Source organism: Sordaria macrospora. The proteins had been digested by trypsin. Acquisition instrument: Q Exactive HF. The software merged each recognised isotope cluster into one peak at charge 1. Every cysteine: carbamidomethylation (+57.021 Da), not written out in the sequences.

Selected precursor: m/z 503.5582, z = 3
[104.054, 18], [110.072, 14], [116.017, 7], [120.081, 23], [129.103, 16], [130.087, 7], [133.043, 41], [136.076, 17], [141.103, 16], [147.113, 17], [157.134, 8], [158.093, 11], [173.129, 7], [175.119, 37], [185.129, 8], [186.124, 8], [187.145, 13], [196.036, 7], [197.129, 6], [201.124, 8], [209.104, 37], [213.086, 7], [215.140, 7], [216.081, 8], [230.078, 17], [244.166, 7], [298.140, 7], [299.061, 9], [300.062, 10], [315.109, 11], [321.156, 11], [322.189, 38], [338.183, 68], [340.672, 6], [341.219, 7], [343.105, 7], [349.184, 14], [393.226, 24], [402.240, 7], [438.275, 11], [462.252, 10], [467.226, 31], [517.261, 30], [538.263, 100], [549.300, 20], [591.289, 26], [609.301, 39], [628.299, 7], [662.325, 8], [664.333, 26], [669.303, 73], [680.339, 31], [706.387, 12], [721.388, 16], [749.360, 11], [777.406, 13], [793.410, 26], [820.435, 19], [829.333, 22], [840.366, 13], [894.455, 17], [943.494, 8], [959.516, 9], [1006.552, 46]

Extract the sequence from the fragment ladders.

The precursor sits at m/z 503.5582 with charge 3+, so the neutral mass is 1507.653 Da.

y ions, from the C-terminus, starting at water plus a proton (19.018):
y1 175.119: +156.101 = R
y2 338.183: +163.064 = Y
y3 467.226: +129.043 = E
y4 538.263: +71.037 = A
y5 669.303: +131.040 = M
y6 829.333: +160.030 = C(+57.02)
Taking the last y ion from MH+ leaves 679.33 = residues not identified by this step

b series read N-terminus first; origin at a proton (1.007):
b2 209.104: +208.097 = a mass that would fit A + H
b3 322.189: +113.085 = L/I
b4 393.226: +71.037 = A
b6 609.301: +216.075 = a mass that would fit D + T, or E + S
b7 680.339: +71.038 = A
b8 840.366: +160.027 = C(+57.02)

Result: {208.097}LA{216.075}ACMAEYR, incomplete where a mass is shown. L is written for L/I.

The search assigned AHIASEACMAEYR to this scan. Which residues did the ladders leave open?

- AH: calculated 208.096, observed 208.097
- SE: calculated 216.075, observed 216.075
Its calculated mass is 1507.655 Da, and the precursor gives 1507.653.

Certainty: 99%
Peak assignments: 538.263 (y4); 669.303 (y5); 338.183 (y2); 133.043 (immonium C(cam)); 609.301 (b6); 322.189 (b3); 175.119 (y1); 209.104 (b2); 680.339 (b7); 467.226 (y3); 591.289 (b6-H2O); 393.226 (b4); 829.333 (y6); 104.054 (immonium M); 136.076 (immonium Y); 110.072 (immonium H); 840.366 (b8); 158.093 (y1-NH3); 321.156 (y2-NH3); 462.252 (b5-H2O); 662.325 (b7-H2O); 157.134 (int IA-CO); 185.129 (int IA); 340.672 (b7++)